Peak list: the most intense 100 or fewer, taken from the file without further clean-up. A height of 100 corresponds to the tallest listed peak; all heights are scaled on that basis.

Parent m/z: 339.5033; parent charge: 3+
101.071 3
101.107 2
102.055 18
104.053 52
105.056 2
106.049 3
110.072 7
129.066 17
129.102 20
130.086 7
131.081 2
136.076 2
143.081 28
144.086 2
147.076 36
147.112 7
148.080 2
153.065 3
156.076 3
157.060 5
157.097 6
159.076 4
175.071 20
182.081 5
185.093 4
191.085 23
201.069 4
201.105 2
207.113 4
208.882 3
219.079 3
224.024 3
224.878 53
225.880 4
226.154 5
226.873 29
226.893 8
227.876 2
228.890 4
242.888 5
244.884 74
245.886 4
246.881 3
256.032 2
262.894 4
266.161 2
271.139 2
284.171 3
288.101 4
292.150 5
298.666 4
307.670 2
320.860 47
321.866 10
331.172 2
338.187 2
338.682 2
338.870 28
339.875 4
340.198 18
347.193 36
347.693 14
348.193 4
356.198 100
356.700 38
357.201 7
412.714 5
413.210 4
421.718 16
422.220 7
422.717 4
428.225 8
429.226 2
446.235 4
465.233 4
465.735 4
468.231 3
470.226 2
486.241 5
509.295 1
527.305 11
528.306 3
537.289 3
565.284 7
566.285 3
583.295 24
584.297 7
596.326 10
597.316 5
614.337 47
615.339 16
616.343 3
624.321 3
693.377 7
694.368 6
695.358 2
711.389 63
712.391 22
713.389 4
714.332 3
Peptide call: SSMPSSRHK
Conf.: confident, 99%
Lower-ranked matches: nothing close
Calculated mass: 1015.4869 Da | Bonds covered: 7 of 8 | Neutral mass: 1015.488 Da | Order not shown by the fragments: S6-R7
Labelled peaks:
* 101.11 = Imm-K
* 104.05 = Imm-M
* 105.06 = Imm-M iso1
* 110.07 = Imm-H
* 129.10 = y1-H2O
* 130.09 = y1-NH3
* 147.08 = a2
* 147.11 = y1
* 148.08 = a2 iso1
* 157.06 = b2-H2O
* 157.10 = internal PS-CO
* 175.07 = b2
* 185.09 = internal PS
* 191.09 = internal SM-CO
* 201.07 = internal SM-H2O
* 219.08 = internal SM
* 266.16 = y2-H2O
* 284.17 = y2
* 288.10 = b3-H2O
* 298.67 = y5-H2O²⁺
* 307.67 = y5²⁺
* 331.17 = internal SSR
* 347.19 = y6-H2O²⁺
* 347.69 = y6-H2O²⁺ iso1
* 348.19 = y6-H2O²⁺ iso2
* 356.20 = y6²⁺
* 356.70 = y6²⁺ iso1
* 357.20 = y6²⁺ iso2
* 412.71 = y7-H2O²⁺
* 421.72 = y7²⁺
* 422.22 = y7²⁺ iso1
* 428.23 = internal PSSR
* 429.23 = internal PSSR iso1
* 465.23 = y8²⁺
* 465.74 = y8²⁺ iso1
* 468.23 = internal SSRH
* 509.30 = y4-H2O
* 527.31 = y4
* 528.31 = y4 iso1
* 565.28 = internal PSSRH
* 566.29 = internal PSSRH iso1
* 596.33 = y5-H2O
* 597.32 = y5-NH3
* 614.34 = y5
* 615.34 = y5 iso1
* 616.34 = y5 iso2
* 693.38 = y6-H2O
* 694.37 = y6-NH3
* 711.39 = y6
* 712.39 = y6 iso1
* 713.39 = y6 iso2

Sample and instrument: The biological source of the sample is Homo sapiens. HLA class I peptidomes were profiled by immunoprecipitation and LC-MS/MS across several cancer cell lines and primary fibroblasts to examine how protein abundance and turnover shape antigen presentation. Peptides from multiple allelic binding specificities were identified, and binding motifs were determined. Experimental condition: strain: SUP-B15; material: cells; extract: HLA class I bound peptides (immunoprecipitation); method: Q Exactive. Ion dissociation was performed by HCD.